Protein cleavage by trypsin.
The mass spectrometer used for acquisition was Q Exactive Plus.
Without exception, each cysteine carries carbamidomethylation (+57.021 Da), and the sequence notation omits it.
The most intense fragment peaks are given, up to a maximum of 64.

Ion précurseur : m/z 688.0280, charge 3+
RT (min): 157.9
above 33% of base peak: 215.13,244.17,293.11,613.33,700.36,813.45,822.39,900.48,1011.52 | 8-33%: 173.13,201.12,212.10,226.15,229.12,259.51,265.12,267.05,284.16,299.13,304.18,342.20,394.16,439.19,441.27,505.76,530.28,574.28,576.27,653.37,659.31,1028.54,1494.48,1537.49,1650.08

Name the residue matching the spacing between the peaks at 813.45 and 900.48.
The gap amounts to 87.03; the matching residue is serine (S) at residue mass 87.03.

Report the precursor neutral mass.
Take the m/z, subtract 1.00728, multiply what remains by 3, and you get 2061.062 Da.

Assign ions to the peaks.
mz,ion
244.17,y2
613.33,y6
700.36,y7
813.45,y8
900.48,y9
1028.54,y10
293.11,b2
394.16,b3
822.39,b7
1011.52,y10-NH3
505.76,y10-H2O++
576.27,b5-H2O
265.12,a2
173.13,SL-CO internal
201.12,SL internal
212.10,PN internal
229.12,LD internal
299.13,SPN internal
441.27,LDLV internal

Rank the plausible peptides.
YETSLLDLVQSLSPNSAPK 0.99